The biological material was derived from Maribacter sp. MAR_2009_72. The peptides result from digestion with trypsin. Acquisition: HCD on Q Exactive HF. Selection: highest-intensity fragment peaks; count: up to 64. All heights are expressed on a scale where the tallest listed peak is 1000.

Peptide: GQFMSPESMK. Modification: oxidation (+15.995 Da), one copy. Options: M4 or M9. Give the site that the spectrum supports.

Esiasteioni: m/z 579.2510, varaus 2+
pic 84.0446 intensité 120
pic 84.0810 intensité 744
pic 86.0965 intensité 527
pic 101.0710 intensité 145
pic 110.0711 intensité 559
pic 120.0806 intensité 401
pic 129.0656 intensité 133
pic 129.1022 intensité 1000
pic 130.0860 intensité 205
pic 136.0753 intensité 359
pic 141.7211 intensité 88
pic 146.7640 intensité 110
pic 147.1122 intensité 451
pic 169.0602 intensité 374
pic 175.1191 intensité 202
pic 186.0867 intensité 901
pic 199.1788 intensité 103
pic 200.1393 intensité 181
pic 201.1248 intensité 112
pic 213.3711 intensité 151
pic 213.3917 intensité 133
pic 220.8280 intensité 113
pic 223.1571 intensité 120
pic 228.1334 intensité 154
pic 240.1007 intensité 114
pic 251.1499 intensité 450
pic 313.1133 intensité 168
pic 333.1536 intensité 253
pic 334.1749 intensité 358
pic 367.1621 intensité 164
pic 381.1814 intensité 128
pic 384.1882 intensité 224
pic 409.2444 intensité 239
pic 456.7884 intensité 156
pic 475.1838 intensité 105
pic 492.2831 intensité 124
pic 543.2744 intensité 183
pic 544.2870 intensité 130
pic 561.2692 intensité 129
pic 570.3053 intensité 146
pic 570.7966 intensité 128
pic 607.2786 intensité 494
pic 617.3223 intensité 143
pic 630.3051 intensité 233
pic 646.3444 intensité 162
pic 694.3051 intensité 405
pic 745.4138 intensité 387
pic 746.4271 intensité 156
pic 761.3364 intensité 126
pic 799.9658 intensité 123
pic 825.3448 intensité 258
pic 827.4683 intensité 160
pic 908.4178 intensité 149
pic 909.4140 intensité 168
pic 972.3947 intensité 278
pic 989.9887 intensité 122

Result: site M9, GQFMSPESM(ox)K. What is seen for y(3) at 381.1814, y(5) at 607.2786 and y(6) at 694.3051 fits M9 and does not fit M4.

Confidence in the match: 99%
Annotated peaks:
84.0446,imm E-18
84.0810,imm K-17
101.0710,imm Q
120.0806,imm F
129.1022,y(1)-18
130.0860,y(1)-17
147.1122,y(1)
169.0602,b(2)-17
186.0867,b(2)
333.1536,b(3)
381.1814,y(3)
543.2744,y(5)-64
607.2786,y(5)
630.3051,y(6)-64
694.3051,y(6)
825.3448,y(7)
908.4178,y(8)-64
909.4140,y(8)-64 13C